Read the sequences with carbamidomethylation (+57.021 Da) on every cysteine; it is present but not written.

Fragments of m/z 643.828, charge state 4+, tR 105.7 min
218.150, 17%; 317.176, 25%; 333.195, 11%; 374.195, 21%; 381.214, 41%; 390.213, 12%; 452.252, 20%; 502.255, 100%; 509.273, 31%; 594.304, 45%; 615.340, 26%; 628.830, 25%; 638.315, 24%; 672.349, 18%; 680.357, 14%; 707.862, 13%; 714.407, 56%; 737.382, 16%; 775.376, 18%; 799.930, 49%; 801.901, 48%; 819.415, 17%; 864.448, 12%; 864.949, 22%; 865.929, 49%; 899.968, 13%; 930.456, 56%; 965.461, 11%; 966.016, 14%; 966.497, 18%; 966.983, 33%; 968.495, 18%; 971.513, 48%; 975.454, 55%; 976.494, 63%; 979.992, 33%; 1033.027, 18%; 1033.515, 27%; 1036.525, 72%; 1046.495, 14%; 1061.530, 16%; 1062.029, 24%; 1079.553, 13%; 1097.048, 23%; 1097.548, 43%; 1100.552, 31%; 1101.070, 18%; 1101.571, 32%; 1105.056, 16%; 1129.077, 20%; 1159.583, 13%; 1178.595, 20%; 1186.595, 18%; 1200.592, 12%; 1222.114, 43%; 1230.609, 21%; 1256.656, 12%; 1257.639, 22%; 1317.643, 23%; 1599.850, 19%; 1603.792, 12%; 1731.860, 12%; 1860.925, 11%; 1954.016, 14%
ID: TVYAGEHAEAIASREQEVLQGWK - 99%
Elemental formula: C113H174N32O37 | Bond coverage: 21 of 22 | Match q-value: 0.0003 | Organism: Mus musculus | Observed mass: 2571.283 Da | Residues the ladder does not order: T1-V2
Explained peaks:
c2: 218.150
z2: 317.176
y2: 333.195
z3: 374.195
c3: 381.214
y3: 390.213
c4: 452.252
z4: 502.255
c5: 509.273
z5: 615.340
z10²⁺: 628.830
c6: 638.315
z11²⁺: 672.349
z12²⁺: 707.862
z6: 714.407
c14²⁺: 737.382
c7: 775.376
z14²⁺: 799.930
c15²⁺: 801.901
z15²⁺: 864.448
z15²⁺ isotope: 864.949
c16²⁺: 865.929
z16²⁺: 899.968
c17²⁺: 930.456
z17²⁺: 968.495
z8: 971.513
c9: 975.454
c18²⁺: 979.992
z18²⁺: 1033.027
c19²⁺: 1036.525
c10: 1046.495
z19²⁺: 1061.530
z19²⁺ isotope: 1062.029
z20²⁺: 1097.048
z20²⁺ isotope: 1097.548
z9: 1100.552
c21²⁺: 1129.077
c11: 1159.583
z21²⁺: 1178.595
c22²⁺: 1222.114
c12: 1230.609
z10: 1256.656
c13: 1317.643
z14+H: 1599.850

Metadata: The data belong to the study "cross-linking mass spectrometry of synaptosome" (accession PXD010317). The analysed material came from Mus musculus. Conditions of this sample: run type: fraction series; strain: C57BL/6; material: cerebellum; extract: synaptosome fraction; treatment: DSSO cross-linking; fraction: SCX fraction 19. Proteolysis was carried out with trypsin. Which instrument and fragmentation? LTQ Orbitrap Elite and ETD.